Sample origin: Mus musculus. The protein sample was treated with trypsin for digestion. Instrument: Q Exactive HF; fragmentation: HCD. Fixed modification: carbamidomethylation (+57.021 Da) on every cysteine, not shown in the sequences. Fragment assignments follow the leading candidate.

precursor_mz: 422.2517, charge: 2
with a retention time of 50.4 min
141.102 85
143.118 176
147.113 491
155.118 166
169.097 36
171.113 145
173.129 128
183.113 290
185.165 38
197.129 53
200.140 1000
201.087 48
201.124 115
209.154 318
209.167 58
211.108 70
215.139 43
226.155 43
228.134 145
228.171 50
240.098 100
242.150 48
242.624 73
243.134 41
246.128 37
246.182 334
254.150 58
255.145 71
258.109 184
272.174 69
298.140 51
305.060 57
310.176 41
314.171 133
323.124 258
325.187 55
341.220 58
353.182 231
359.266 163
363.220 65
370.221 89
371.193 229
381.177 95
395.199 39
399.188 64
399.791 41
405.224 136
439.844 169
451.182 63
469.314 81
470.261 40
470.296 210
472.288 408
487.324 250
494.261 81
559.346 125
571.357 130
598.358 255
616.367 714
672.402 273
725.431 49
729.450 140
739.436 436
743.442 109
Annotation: 147.113 is y(1) +K, 246.182 is y(2) +V, 359.266 is y(3) +L, 487.324 is y(4) +Q, 616.367 is y(5) +E, 729.450 is y(6) +L, 228.134 is b(2) +NL, 228.171 is y(2)-H2O, 469.314 is y(4)-H2O, 470.296 is y(4)-NH3, 598.358 is y(5)-H2O, 211.108 is b(2)-NH3, 200.140 is a(2), 341.220 is internal QLV, 353.182 is internal LEQ-H2O, 371.193 is internal LEQ, 470.261 is internal EQLV
Suggested sequence: NLEQLVK
Confidence in the match: near certain
Other contenders: -
Modified residues: none
Formula: C37H66N10O12
Monoisotopic mass: 842.4862 Da
Intensity explained: 45%
Bond coverage: 6 of 6
Observed mass: 842.489 Da
Residues the ladder does not order: none